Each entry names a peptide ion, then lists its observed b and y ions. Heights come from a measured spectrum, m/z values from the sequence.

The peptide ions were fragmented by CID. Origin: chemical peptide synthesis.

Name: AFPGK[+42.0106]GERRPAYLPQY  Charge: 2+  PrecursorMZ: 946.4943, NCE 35
316.166 3 b3
407.193 64 y3
443.233 5 b8++
520.277 27 y4
521.283 2 b9++
543.293 6 b5
569.809 37 b10++
582.320 37 y9++
605.328 7 b11++
675.352 6 y11++
683.340 5 y5
686.860 23 b12++
729.357 71 b7
743.402 54 b13++
754.377 6 y6
760.404 8 y12++
788.915 4 y13++
837.442 87 y14++
851.430 17 y7
855.957 65 b15++
885.458 42 b8
910.976 32 y15++
1007.531 16 y8
1041.559 44 b9
1163.632 100 y9
1209.649 5 b11
1349.696 6 y11
1372.712 8 b12
1485.796 1 b13
1576.823 3 y13

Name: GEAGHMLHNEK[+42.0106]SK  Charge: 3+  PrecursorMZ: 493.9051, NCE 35
187.071 12 b2
234.145 1 y2
258.108 2 b3
315.130 1 b4
324.172 2 y5++
392.701 8 y6++
404.250 5 y3
417.190 14 b8++
449.243 4 y7++
452.189 3 b5
474.211 6 b9++
514.763 11 y8++
533.293 4 y4
538.733 3 b10++
583.229 10 b6
611.803 27 y10++
623.785 2 b11++
647.336 100 y5
667.301 4 b12++
696.313 3 b7
784.395 4 y6
897.479 3 y7
1028.519 2 y8

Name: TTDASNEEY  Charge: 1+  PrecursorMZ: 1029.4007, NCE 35
389.167 3 b4
440.166 3 y3
476.199 4 b5
554.209 14 y4
590.242 10 b6
641.241 15 y5
712.278 11 y6
719.284 51 b7
827.305 18 y7
848.327 100 b8
928.353 1 y8

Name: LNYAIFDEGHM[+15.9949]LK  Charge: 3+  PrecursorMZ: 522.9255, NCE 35
228.134 19 b2
365.681 3 y6++
391.198 7 b3
423.195 3 y7++
462.235 3 b4
496.729 22 y8++
544.291 1 y4
553.271 31 y9++
575.319 2 b5
588.790 29 y10++
601.313 2 y5
670.321 100 y11++
710.832 1 b12++
727.343 40 y12++
730.355 2 y6
845.382 2 y7
992.451 2 y8

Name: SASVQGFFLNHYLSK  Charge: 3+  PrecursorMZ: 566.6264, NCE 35
511.277 1 y8++
584.811 1 y9++
613.322 9 y10++
677.325 25 b7
726.885 18 y12++
761.394 5 y6
770.401 100 y13++
805.920 2 y14++

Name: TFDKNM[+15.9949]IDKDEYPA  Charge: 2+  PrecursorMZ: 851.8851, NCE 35
350.171 7 y3
364.150 3 b3
479.214 2 y4
492.245 2 b4
594.241 2 y5
606.288 3 b5
612.782 4 b10++
670.314 13 y11++
677.303 5 b11++
722.336 13 y6
727.827 8 y12++
753.324 6 b6
758.835 100 b12++
801.361 4 y13++
807.361 19 b13++
837.362 6 y7
866.408 9 b7
950.447 2 y8
981.435 19 b8
1097.482 2 y9
1109.530 5 b9
1211.525 5 y10
1224.557 5 b10
1353.599 14 b11
1454.647 2 y12
1516.662 55 b12